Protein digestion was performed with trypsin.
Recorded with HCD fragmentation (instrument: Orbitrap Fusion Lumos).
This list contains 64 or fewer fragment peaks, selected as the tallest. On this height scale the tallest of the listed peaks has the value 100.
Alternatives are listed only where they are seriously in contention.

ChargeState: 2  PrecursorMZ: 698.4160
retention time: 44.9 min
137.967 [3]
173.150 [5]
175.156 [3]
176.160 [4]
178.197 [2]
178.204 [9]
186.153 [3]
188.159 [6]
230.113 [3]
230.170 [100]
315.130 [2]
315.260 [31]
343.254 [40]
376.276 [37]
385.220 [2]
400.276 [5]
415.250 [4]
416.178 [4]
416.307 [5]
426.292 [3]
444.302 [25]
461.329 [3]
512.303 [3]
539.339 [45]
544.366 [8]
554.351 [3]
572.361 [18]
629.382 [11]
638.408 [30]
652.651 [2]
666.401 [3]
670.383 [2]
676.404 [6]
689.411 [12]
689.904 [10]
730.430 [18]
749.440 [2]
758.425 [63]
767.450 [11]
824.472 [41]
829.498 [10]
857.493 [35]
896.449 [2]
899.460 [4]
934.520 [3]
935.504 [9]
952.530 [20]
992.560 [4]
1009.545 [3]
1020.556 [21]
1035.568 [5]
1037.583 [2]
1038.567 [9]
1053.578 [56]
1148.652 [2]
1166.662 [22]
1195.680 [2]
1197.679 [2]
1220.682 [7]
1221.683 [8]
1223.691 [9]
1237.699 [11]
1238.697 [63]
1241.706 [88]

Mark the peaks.
376.28 (y1), 539.34 (y2), 638.41 (y3), 767.45 (y4), 824.47 (y5), 952.53 (y6), 1053.58 (y7), 343.25 (b1), 444.30 (b2), 572.36 (b3), 629.38 (b4), 758.43 (b5), 857.49 (b6), 1020.56 (b7), 749.44 (y4-H2O), 934.52 (y6-H2O), 935.50 (y6-NH3), 1035.57 (y7-H2O), 426.29 (b2-H2O), 554.35 (b3-H2O), 315.26 (a1), 416.31 (a2), 544.37 (a3), 730.43 (a5), 829.50 (a6), 992.56 (a7), 689.41 (p-H2O 2+), 689.90 (p-NH3 2+), 230.11 (internal-TQ), 315.13 (internal-QGE), 416.18 (internal-TQGE), 230.17 (tag ion)

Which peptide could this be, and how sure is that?
[TMT6plex]-LTQGEVYK[TMT6plex]
ID confidence: 0.99

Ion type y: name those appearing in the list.
y1, y2, y3, y4, y5, y6 and y7.